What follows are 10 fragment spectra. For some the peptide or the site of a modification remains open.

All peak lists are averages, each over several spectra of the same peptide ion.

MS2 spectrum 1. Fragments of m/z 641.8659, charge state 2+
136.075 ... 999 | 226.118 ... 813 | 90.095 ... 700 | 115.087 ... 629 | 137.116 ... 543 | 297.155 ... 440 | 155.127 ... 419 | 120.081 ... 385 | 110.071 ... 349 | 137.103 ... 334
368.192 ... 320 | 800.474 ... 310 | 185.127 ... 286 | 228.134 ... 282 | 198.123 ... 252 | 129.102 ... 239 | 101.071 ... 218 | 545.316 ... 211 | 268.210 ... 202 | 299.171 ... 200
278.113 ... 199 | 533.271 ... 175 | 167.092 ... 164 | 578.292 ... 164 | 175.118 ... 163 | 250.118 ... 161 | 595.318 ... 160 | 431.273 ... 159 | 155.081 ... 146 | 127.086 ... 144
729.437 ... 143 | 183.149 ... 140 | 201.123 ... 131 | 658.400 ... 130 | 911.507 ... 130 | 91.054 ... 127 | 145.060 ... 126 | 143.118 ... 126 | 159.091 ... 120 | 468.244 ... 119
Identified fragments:
136.075 Imm-Y
137.116 y1-H2O+
297.155 internal PQA
155.127 y1+
368.192 internal PQAA
800.474 y7+
101.071 Imm-Q
545.316 y4+
268.210 y2+
299.171 internal ALN
595.318 internal PQAALN
431.273 y3+
729.437 y6+
658.400 y5+
911.507 y8-NH3+
145.060 b2+
Likeliest peptide: SGLPQAALNYIK[+8.0142]
Estimated confidence: near certain
Other candidates: none

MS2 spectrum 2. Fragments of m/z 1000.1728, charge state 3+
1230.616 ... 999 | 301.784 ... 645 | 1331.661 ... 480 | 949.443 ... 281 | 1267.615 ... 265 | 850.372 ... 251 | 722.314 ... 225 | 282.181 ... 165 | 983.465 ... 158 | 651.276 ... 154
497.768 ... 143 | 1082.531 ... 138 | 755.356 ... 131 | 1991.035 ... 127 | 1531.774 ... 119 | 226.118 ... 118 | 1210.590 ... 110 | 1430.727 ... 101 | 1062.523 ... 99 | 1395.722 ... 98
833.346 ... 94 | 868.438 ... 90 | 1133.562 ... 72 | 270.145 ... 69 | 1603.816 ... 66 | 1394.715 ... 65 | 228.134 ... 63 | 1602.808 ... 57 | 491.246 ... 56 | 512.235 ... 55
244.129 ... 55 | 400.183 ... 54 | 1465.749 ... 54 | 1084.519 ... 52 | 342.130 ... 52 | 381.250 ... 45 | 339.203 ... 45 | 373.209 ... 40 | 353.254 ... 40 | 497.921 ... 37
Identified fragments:
1230.616 y11+
1331.661 y12+
949.443 y8+
1267.615 b12+
850.372 y7+
722.314 y6+
282.181 internal PAI
983.465 b9+
651.276 y5+
1082.531 b10+
755.356 b7+
1531.774 y14+
226.118 b2-H2O+
1210.590 b11+
1430.727 y13+
1062.523 y9+
833.346 y7-NH3+
868.438 b8+
1133.562 y10+
270.145 internal TPA
1603.816 y15+ iso1
228.134 internal VQ
1602.808 y15+
491.246 y4+
512.235 internal PEDAV
244.129 b2+
400.183 internal DVQG
342.130 internal PED
381.250 internal PAIV
373.209 internal ATVT
Likeliest peptide: DKPEDAVLDVQGI[+15.9949]ATVTPAIVQAC[+57.0215]TQDK
Estimated confidence: near certain
Other candidates: none

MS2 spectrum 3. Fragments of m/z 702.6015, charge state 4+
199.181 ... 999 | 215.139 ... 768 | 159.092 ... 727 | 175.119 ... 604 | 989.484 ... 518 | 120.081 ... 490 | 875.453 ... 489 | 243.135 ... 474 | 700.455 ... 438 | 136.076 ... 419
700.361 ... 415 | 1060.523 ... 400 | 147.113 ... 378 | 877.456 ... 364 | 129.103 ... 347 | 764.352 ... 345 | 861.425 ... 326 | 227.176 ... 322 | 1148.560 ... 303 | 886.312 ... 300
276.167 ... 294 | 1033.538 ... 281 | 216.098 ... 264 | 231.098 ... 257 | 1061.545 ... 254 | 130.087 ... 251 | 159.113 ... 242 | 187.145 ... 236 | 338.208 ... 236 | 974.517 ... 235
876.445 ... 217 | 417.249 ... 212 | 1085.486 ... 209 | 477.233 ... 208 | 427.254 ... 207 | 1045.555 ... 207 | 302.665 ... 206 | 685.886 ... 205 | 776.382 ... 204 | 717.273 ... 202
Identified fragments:
199.181 a2+
159.092 y3-H2O++
989.484 b10+
136.076 Imm-Y
147.113 y1+
877.456 y7+
129.103 y1-H2O+
764.352 y6+
227.176 b2+
1148.560 y10+
1033.538 y9+
130.087 y1-NH3+
Likeliest peptide: ILLSSM[+15.9949]PGCAVTEVEIDGVLHEYSTK
Estimated confidence: very likely
Other candidates: none

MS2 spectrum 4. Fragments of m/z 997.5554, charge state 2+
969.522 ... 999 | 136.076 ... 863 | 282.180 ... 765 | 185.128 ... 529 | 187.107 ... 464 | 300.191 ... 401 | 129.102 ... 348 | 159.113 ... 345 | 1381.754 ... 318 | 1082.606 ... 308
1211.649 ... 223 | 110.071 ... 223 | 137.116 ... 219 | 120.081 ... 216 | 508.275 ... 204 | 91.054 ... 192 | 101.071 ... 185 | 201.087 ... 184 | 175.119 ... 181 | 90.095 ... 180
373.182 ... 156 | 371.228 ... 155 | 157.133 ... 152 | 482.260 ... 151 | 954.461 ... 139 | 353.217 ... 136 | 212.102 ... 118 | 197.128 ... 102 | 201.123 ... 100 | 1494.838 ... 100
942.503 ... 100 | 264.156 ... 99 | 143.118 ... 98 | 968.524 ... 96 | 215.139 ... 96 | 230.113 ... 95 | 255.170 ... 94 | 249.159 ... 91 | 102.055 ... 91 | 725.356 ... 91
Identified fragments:
969.522 y9+
282.180 y2+
185.128 y1+
187.107 b2+
300.191 b3+
159.113 a2+
1381.754 y13+
1082.606 y10+
1211.649 y11+
508.275 y4+
201.087 internal AE
371.228 b4+
482.260 b5-H2O+
353.217 b4-H2O+
212.102 internal PGG
1494.838 y14+
102.055 Imm-E
Likeliest peptide: SVLAELGLELPGGNK[+8.0142]PEPR[+10.0083]
Estimated confidence: near certain
Other candidates: none

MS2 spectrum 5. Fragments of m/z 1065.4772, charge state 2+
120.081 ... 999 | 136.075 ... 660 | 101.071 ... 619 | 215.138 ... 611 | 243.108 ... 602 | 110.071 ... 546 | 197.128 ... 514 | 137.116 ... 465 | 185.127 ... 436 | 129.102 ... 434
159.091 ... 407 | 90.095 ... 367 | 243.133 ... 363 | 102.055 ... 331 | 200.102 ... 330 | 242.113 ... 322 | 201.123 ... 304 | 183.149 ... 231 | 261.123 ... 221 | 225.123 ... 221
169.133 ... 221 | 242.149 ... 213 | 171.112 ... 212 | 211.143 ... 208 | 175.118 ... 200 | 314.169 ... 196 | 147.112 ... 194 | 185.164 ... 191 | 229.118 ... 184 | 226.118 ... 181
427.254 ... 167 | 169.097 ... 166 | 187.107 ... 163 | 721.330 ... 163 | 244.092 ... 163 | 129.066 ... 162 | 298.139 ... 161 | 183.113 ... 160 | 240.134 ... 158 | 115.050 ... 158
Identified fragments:
120.081 Imm-F
136.075 Imm-Y
185.127 y1+
102.055 Imm-E
225.123 y2-NH3+
242.149 y2+
721.330 y7+
244.092 internal EGG
Likeliest peptide: ADFTDAVIDNAFEGGYMAGR[+10.0083]
Estimated confidence: toss-up
Other candidates: none

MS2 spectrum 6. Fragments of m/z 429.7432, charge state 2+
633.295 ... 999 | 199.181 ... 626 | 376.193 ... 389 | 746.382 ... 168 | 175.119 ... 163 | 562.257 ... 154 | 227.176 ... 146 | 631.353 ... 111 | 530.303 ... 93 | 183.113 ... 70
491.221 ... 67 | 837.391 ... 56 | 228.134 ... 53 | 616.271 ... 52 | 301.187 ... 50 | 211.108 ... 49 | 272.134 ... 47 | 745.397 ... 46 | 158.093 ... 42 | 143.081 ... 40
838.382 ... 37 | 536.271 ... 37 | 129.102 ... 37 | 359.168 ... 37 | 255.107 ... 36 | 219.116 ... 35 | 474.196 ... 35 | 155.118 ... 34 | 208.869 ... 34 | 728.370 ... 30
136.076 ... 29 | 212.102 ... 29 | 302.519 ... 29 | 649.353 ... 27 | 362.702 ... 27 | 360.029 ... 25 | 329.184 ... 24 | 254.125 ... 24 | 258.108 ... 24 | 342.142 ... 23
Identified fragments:
175.119 y1+
631.353 y6+
530.303 y5+
228.134 b2+
301.187 a3+
211.108 b2-NH3+
272.134 y2-NH3+
745.397 y7+
158.093 y1-NH3+
728.370 y7-NH3+
329.184 b3+
Likeliest peptide: LNTVAANR
Estimated confidence: near certain
Other candidates: none

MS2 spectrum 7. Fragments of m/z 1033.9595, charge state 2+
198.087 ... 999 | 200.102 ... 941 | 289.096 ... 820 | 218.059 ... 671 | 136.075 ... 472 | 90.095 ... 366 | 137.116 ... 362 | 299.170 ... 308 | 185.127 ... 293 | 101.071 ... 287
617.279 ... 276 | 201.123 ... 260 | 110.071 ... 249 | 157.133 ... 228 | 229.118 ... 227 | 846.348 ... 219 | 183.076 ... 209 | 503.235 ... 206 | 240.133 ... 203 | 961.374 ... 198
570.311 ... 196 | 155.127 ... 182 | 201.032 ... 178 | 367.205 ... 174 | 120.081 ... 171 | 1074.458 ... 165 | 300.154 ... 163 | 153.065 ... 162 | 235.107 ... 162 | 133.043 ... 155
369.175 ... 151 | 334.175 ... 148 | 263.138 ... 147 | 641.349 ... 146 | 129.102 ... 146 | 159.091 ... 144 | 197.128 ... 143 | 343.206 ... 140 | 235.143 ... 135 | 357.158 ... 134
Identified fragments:
289.096 b3+
218.059 b2+
129.102 y1-H2O+
Likeliest peptide: [+57.0215]-GCAID[+57.0215]IGTVIDND[+57.0215]NCTS[+57.0215]K
Estimated confidence: long shot
Other candidates: [+57.0215]-GCAIDIGTVID[+57.0215]ND[+57.0215]NCTS[+57.0215]K (long shot); [+57.0215]-GCAID[+57.0215]IGTVID[+57.0215]NDNCTS[+57.0215]K (long shot)
These differ only in where the modification sits.

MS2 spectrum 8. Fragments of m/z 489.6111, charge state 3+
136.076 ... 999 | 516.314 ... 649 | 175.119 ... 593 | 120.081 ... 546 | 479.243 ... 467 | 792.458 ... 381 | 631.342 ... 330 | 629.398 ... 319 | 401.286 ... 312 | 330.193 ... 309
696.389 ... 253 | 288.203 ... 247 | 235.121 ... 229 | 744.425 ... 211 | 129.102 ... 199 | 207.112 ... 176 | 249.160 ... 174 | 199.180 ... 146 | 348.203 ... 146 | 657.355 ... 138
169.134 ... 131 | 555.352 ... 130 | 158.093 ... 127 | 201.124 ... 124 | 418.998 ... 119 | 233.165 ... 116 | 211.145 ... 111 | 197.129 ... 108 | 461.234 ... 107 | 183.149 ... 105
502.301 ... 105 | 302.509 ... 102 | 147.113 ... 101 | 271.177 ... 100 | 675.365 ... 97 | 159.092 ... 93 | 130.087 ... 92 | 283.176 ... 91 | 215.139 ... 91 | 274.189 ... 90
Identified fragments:
136.076 Imm-Y
516.314 y4+
175.119 y1+
479.243 b4+
792.458 y6+
629.398 y5+
401.286 y3+
330.193 b3-H2O+
288.203 y2+
235.121 b2+
348.203 b3+
657.355 b6-H2O+
169.134 internal PV-CO
158.093 y1-NH3+
211.145 internal PL
197.129 internal PV
461.234 b4-H2O+
183.149 internal PL-CO
271.177 y2-NH3+
675.365 b6+
Likeliest peptide: HPLMPVYIDILR
Estimated confidence: near certain
Other candidates: none

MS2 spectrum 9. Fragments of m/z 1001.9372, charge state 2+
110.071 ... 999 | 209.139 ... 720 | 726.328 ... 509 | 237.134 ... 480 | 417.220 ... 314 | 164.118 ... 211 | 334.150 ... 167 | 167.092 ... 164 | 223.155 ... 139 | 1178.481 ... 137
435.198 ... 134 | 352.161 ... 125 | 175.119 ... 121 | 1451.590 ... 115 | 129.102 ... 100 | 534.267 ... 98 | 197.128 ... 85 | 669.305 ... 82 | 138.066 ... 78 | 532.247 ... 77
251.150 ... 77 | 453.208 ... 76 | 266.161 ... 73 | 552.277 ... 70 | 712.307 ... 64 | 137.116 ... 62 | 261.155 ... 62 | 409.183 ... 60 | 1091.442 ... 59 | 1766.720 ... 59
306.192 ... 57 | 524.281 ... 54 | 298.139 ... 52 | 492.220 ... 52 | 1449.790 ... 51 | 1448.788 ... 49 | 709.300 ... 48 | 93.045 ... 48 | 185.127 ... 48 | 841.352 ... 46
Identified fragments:
110.071 Imm-H
209.139 a2+
726.328 y5+
237.134 b2+
417.220 y3+
334.150 b3-H2O+
1178.481 y9+
435.198 b4-H2O+
352.161 b3+
175.119 y1+
1451.590 y11+
534.267 b5-H2O+
532.247 y4+
453.208 b4+
552.277 b5+
712.307 b6+
1091.442 y8+
524.281 a5+
709.300 y5-NH3+
841.352 y6+
Likeliest peptide: HVDTVC[+57.0215]ISSYDH[+57.0215]DNQR
Estimated confidence: very likely
Other candidates: none

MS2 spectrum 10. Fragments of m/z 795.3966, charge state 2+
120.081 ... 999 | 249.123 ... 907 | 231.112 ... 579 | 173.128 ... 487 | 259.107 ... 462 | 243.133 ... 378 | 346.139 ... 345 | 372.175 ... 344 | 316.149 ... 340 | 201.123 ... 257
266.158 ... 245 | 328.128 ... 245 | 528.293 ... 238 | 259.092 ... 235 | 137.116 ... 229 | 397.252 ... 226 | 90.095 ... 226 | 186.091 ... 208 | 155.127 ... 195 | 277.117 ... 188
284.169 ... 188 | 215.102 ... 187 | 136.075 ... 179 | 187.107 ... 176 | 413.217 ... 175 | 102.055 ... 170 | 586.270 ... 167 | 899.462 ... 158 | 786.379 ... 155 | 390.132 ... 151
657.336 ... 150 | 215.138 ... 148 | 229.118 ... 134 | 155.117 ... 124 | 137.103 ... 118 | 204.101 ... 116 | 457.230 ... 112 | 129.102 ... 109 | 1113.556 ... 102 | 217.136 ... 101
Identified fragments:
120.081 Imm-F
249.123 a2+
173.128 internal SI-CO
259.107 b2-H2O+
243.133 internal LE
346.139 b3-H2O+
372.175 internal LEE
316.149 internal SID
201.123 internal SI
266.158 y2-H2O+
528.293 y4+
259.092 internal EE
137.116 y1-H2O+
397.252 y3+
155.127 y1+
277.117 b2+
284.169 y2+
215.102 internal DV
187.107 internal DV-CO
102.055 a1+
899.462 y7+
786.379 y6+
390.132 internal EEM
657.336 y5+
215.138 internal LE-CO
229.118 internal ID
457.230 internal DVLE
1113.556 y9+
Likeliest peptide: EFSIDVLEEMLEK[+8.0142]
Estimated confidence: near certain
Other candidates: none

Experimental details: Derived from Escherichia coli. Note that fragmentation was by HCD.